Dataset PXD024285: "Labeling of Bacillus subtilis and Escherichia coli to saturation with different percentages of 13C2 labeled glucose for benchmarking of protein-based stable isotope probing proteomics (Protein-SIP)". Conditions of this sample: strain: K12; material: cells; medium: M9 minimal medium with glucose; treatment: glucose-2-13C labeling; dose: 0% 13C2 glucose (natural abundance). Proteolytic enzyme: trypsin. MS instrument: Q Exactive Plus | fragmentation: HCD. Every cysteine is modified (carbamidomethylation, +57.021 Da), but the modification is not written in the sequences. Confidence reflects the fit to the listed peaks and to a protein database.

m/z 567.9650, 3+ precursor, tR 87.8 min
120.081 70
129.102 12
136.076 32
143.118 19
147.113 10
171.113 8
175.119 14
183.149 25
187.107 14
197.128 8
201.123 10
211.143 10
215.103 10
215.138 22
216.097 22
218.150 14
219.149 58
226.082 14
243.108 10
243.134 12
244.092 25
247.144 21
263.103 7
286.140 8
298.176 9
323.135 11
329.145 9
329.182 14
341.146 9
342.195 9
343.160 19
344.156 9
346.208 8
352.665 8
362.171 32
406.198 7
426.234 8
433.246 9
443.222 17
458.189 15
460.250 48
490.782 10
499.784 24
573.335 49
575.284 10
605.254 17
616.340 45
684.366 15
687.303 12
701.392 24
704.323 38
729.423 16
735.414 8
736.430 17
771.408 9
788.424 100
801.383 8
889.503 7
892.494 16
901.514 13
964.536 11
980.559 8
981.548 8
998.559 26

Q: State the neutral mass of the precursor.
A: It comes to 1700.873 Da, via (m/z − 1.00728) × 3.

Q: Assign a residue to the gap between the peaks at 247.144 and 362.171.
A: They sit 115.027 apart, and that matches aspartate (D) (residue mass 115.027).

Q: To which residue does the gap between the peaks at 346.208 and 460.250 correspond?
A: Between the peaks lies a gap of 114.042, matching asparagine (N), for which the residue mass is 114.043.

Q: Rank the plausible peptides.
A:
#1 VFDVNEPLSQINQAK, 99%

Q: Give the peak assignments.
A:
- y7, 788.424
- Imm-F, 120.081
- a2, 219.149
- y5, 573.335
- y4, 460.250
- b6, 704.323
- b3, 362.171
- y9, 998.559
- int NE, 244.092
- int PL-CO, 183.149
- y6, 701.392
- y9²⁺, 499.784
- int SQ, 216.097
- b2, 247.144
- int VNE, 343.160
- b4-H2O, 443.222
- y6-NH3, 684.366
- int DVNE, 458.189
- int DV-CO, 187.107
- y2, 218.150
- int NE-H2O, 226.082
- y3-NH3, 329.182
- y8, 901.514
- b6-NH3, 687.303
- y1-H2O, 129.102
- int NEP-H2O, 323.135
- int DV, 215.103
- y1, 147.113
- y2-NH3, 201.123
- b5, 575.284
- int NQ, 243.108
- y9-H2O²⁺, 490.782
- int PL, 211.143
- int NEP, 341.146
- y7-NH3, 771.408
- int DVN, 329.145
- int PLS, 298.176
- b3-H2O, 344.156
- y3, 346.208
- b7, 801.383
- y9-H2O, 980.559
- int PLSQ, 426.234
- int FD, 263.103